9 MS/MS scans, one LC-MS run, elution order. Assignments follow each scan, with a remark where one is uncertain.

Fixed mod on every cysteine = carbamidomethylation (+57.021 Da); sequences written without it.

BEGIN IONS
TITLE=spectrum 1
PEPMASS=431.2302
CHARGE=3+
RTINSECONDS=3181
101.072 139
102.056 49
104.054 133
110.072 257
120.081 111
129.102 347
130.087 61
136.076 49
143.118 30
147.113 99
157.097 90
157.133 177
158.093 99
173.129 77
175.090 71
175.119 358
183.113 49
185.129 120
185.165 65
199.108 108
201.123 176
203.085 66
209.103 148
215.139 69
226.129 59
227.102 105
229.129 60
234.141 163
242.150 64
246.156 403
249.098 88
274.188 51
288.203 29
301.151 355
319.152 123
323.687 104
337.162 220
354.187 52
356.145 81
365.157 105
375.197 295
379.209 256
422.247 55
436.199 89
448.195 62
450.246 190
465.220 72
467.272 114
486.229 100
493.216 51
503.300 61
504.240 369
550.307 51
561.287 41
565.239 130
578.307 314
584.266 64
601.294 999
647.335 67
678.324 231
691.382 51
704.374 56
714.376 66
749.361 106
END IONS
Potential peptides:
  LQHAQLPEEAR - secure, 99%
Error: +0.6 ppm
Fragment annotation:
* 101.072 = imm Q
* 102.056 = imm E
* 110.072 = imm H
* 158.093 = y1-NH3+
* 175.119 = y1+
* 199.108 = PE-CO internal
* 209.103 = HA internal
* 227.102 = PE internal
* 229.129 = y2-NH3+
* 242.150 = b2+
* 246.156 = y2+
* 301.151 = y5++
* 337.162 = QHA internal
* 356.145 = PEE internal
* 375.197 = y3+
* 379.209 = b3+
* 450.246 = b4+
* 465.220 = QHAQ internal
* 486.229 = y4-H2O+
* 504.240 = y4+
* 550.307 = a5+
* 578.307 = b5+
* 584.266 = y5-NH3+
* 601.294 = y5+
* 691.382 = b6+
* 714.376 = y6+

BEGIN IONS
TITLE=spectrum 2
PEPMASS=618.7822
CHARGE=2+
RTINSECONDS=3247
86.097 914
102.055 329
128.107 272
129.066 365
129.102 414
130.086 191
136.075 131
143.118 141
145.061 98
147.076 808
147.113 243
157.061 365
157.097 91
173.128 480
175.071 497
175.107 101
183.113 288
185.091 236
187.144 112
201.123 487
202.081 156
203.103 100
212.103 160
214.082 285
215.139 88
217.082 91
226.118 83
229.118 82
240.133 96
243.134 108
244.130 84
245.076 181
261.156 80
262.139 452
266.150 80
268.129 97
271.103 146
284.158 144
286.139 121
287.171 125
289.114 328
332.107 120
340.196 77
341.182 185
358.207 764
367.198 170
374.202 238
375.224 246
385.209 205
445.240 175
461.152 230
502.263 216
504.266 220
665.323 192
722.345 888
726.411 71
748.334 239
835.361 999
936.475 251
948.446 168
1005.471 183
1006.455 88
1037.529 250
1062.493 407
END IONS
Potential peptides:
  SSGGLSEDEIDK - secure, 99%
Error: -1.5 ppm
Fragment annotation:
* 86.097 = imm L/I
* 102.055 = imm E
* 129.102 = y1-H2O+
* 130.086 = y1-NH3+
* 145.061 = SG internal
* 147.076 = a2+
* 147.113 = y1+
* 157.061 = b2-H2O+
* 175.071 = b2+
* 202.081 = SGG internal
* 214.082 = b3-H2O+
* 215.139 = EI-CO internal
* 217.082 = SE internal
* 229.118 = ID internal
* 243.134 = EI internal
* 244.130 = y2-H2O+
* 245.076 = ED internal
* 262.139 = y2+
* 271.103 = b4-H2O+
* 289.114 = b4+
* 332.107 = SED internal
* 375.224 = y3+
* 461.152 = SEDE internal
* 504.266 = y4+
* 748.334 = y6+
* 835.361 = y7+
* 948.446 = y8+
* 1005.471 = y9+
* 1062.493 = y10+
Another precursor seems to contribute: VTTTIGYGSPNK (2+), giving b2+ 201.123, y2+ 261.156, y3+ 358.207, y4+ 445.240, y5+ 502.263, y6+ 665.323, y7+ 722.345, y9+ 936.475, y10+ 1037.529

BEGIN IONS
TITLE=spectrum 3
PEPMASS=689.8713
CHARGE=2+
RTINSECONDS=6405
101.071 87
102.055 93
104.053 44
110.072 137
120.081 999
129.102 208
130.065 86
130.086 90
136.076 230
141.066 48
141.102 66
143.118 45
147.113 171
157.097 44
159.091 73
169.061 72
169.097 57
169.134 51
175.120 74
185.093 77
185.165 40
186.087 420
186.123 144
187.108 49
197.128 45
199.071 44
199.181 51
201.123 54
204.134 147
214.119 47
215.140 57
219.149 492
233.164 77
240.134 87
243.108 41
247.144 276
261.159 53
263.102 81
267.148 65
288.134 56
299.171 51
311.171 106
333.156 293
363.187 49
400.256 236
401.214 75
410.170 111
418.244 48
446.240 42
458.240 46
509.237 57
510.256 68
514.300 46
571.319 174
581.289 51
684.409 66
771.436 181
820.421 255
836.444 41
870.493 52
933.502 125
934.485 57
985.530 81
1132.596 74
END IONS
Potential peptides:
  VFFDVSIGNPVGK - secure, 99%
Error: -0.9 ppm
Fragment annotation:
* 120.081 = imm F
* 129.102 = y1-H2O+
* 130.086 = y1-NH3+
* 147.113 = y1+
* 157.097 = VG internal
* 169.134 = PV-CO internal
* 186.123 = y2-H2O+
* 187.108 = y2-NH3+
* 197.128 = PV internal
* 201.123 = SI internal
* 204.134 = y2+
* 219.149 = a2+
* 247.144 = b2+
* 263.102 = FD internal
* 311.171 = NPV internal
* 400.256 = y4+
* 410.170 = FFD internal
* 509.237 = b4+
* 514.300 = y5+
* 571.319 = y6+
* 684.409 = y7+
* 771.436 = y8+
* 985.530 = y10+
* 1132.596 = y11+

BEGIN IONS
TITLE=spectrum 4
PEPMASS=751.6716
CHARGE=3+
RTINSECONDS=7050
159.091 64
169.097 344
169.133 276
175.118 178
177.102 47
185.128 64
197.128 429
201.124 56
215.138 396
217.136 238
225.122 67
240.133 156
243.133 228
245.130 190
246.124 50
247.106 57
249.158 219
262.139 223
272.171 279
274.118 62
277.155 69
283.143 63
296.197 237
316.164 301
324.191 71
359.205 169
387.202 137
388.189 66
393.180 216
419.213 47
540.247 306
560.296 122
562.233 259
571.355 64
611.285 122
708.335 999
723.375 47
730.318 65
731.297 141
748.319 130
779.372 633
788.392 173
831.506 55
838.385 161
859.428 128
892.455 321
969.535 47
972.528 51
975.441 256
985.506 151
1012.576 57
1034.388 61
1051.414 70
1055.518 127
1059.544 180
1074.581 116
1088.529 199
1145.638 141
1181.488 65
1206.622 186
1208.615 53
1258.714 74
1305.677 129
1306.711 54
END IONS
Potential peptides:
  QYLDNNMDGFYIAPAFMDK - secure, 99%
Error: +0.5 ppm | Protein's organism: Glycine max
Fragment annotation:
* 240.133 = APA internal
* 262.139 = y2+
* 274.118 = b2-H2O+
* 316.164 = PAF internal
* 387.202 = b3-H2O+
* 388.189 = b3-NH3+
* 393.180 = y3+
* 540.247 = y4+
* 562.233 = PAFMD internal
* 611.285 = y5+
* 708.335 = y6+
* 730.318 = b6-H2O+
* 731.297 = b6-NH3+
* 748.319 = b6+
* 779.372 = y7+
* 892.455 = y8+
* 1034.388 = b9-NH3+
* 1051.414 = b9+
* 1055.518 = y9+

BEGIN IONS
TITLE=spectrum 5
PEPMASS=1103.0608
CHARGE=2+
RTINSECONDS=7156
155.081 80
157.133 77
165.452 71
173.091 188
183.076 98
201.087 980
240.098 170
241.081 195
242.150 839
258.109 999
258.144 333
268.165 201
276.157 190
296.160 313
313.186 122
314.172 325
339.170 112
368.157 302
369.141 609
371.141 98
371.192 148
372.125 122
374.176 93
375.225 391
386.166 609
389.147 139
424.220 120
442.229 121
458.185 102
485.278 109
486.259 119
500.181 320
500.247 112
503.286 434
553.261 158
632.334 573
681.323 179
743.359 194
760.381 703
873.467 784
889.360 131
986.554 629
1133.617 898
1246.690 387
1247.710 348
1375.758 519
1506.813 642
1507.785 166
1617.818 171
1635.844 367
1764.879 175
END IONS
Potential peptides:
  EAIQEQMELFLLQEQVEK - secure, 99%
Error: +1.6 ppm | Protein's organism: Glycine max
Fragment annotation:
* 173.091 = a2+
* 183.076 = b2-H2O+
* 201.087 = b2+
* 240.098 = QE-H2O internal
* 242.150 = IQ internal
* 258.109 = QE internal
* 258.144 = y2-H2O+
* 276.157 = y2+
* 296.160 = b3-H2O+
* 313.186 = AIQ internal
* 314.172 = b3+
* 368.157 = QEQ-H2O internal
* 371.141 = EQM-H2O internal
* 371.192 = IQE internal
* 374.176 = MEL internal
* 375.225 = y3+
* 386.166 = QEQ internal
* 389.147 = EQM internal
* 424.220 = b4-H2O+
* 442.229 = b4+
* 485.278 = y4-H2O+
* 486.259 = y4-NH3+
* 503.286 = y4+
* 553.261 = b5-H2O+
* 632.334 = y5+
* 681.323 = b6-H2O+
* 743.359 = y6-NH3+
* 760.381 = y6+
* 873.467 = y7+
* 986.554 = y8+
* 1133.617 = y9+
* 1246.690 = y10+
* 1375.758 = y11+
* 1506.813 = y12+
* 1617.818 = y13-NH3+

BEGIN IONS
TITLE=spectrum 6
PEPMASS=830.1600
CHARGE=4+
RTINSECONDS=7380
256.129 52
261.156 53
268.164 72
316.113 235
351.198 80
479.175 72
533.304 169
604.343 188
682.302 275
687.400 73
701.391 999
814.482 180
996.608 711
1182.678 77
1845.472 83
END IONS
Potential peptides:
  VVSFVSWELFDEQSDEYKESVLPASVTAR - uncertain, 60%
Fragment annotation:
* 256.129 = PAS internal
* 268.164 = b3-H2O+
* 351.198 = y7++
* 533.304 = y5+
* 604.343 = y6+
* 701.391 = y7+
* 814.482 = y8+

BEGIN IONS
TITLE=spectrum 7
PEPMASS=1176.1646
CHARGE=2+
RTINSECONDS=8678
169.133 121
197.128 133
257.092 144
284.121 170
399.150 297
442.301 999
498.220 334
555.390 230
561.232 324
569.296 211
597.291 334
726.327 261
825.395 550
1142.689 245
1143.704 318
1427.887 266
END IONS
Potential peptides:
  VPGEDVVEVVVSPPFVFLPVVK - probable, 90%
Error: -1.8 ppm
Fragment annotation:
* 169.133 = a2+
* 197.128 = b2+
* 284.121 = PGE internal
* 399.150 = PGED internal
* 442.301 = y4+
* 498.220 = b5+
* 555.390 = y5+
* 569.296 = a6+
* 597.291 = b6+
* 825.395 = b8+
* 1142.689 = y10+
* 1427.887 = y13+

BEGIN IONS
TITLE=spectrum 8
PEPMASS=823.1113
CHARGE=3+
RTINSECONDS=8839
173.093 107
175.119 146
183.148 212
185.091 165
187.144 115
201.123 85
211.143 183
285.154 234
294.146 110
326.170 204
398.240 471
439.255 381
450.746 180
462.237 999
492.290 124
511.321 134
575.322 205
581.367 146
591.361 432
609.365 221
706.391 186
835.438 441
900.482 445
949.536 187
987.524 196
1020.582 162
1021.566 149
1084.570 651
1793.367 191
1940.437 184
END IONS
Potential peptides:
  GVQPLLDAVVDYLPSPLDLPAM(ox)K - probable, 90%
Error: +1.6 ppm
Fragment annotation:
* 183.148 = PL-CO internal
* 185.091 = PS internal
* 211.143 = PL internal
* 285.154 = b3+
* 294.146 = y2+
* 326.170 = PLD internal
* 398.240 = y4-CH4SO+
* 439.255 = PLLD internal
* 450.746 = y8++
* 462.237 = y4+
* 511.321 = y5-CH4SO+
* 575.322 = y5+
* 900.482 = y8+
* 987.524 = y9+
* 1084.570 = y10+

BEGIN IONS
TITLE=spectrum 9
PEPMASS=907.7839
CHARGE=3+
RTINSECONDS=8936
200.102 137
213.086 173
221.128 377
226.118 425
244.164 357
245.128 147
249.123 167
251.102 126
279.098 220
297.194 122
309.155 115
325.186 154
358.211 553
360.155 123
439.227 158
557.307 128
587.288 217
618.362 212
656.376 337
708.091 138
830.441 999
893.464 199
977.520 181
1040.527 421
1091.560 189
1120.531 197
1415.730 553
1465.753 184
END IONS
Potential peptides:
  YDGEPFLAQVWPGAVNFPDFLNPK - probable, 90%
Error: +0.9 ppm
Fragment annotation:
* 200.102 = AQ internal
* 213.086 = PD internal
* 226.118 = PGA internal
* 244.164 = y2+
* 245.128 = PF internal
* 251.102 = a2+
* 279.098 = b2+
* 325.186 = LNP internal
* 358.211 = y3+
* 360.155 = FPD internal
* 439.227 = PGAVN internal
* 557.307 = PFLAQ internal
* 618.362 = y5+
* 656.376 = PFLAQV internal
* 830.441 = y7+
* 977.520 = y8+
* 1091.560 = y9+
* 1120.531 = b10+
* 1415.730 = y13+

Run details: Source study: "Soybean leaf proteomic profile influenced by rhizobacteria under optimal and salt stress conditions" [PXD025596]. Species of origin: Glycine max. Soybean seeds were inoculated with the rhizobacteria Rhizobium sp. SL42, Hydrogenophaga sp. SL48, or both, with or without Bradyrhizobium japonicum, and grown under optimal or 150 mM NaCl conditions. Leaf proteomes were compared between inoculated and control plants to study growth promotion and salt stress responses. Leaf protein extracted with a plant total protein kit after methanol/acetone washes, tryptic digestion, shotgun LC-MS/MS on Orbitrap, Mascot search against soybean RefSeq. Sample conditions: material: leaf; setting: growth chamber, vermiculite; time: 28 days after planting. Proteins were digested with trypsin. These spectra were measured on Q Exactive HF.